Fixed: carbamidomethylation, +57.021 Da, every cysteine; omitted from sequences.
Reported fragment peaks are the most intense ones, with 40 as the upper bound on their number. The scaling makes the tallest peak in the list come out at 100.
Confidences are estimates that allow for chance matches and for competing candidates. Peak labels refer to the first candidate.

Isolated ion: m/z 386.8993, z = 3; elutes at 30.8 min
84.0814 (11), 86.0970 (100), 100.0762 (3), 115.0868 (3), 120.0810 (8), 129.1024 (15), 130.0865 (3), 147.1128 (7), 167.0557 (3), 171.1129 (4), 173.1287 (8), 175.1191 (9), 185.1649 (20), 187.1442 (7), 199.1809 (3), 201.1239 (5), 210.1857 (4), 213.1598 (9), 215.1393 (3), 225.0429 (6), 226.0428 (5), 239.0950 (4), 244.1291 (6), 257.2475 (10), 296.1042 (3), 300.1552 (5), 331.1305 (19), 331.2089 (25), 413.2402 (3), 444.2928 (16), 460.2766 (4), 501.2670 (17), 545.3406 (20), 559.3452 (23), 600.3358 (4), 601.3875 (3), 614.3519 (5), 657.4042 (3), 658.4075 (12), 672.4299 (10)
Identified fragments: 175.1191 is y1 | 331.2089 is y3 | 444.2928 is y4 | 545.3406 is y5 | 244.1291 is b2 | 501.2670 is b5 | 614.3519 is b6 | 171.1129 is internal-LG | 185.1649 is internal-VI-CO | 187.1442 is internal-IT-CO | 213.1598 is internal-VI | 215.1393 is internal-IT | 84.0814 is Imm-K-NH3 | 86.0970 is Imm-L/I
Ranked matches: {"KDTGVITLGVR": 0.99}
Modifications: none
Chemical formula: C50H91N15O16
Precursor mass error: -0.6 ppm
Bond coverage: 6 of 10
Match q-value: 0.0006
Peptide ends: one end was not made by the enzyme
Residues whose order the peaks leave open: K1-D2, T3-V5, G9-V10

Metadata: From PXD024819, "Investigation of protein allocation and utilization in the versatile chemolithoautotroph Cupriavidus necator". Species of origin: Cupriavidus necator H16. Sample details: strain: H16 (DSM 428); genome: GCA_000009285.2; material: whole cells; setting: chemostat steady state; medium: minimal medium, ammonium limitation (fructose carbon source); dilution rate: 0.20 per hour. The sample was digested using trypsin. Instrument: Q Exactive HF; fragmentation: HCD.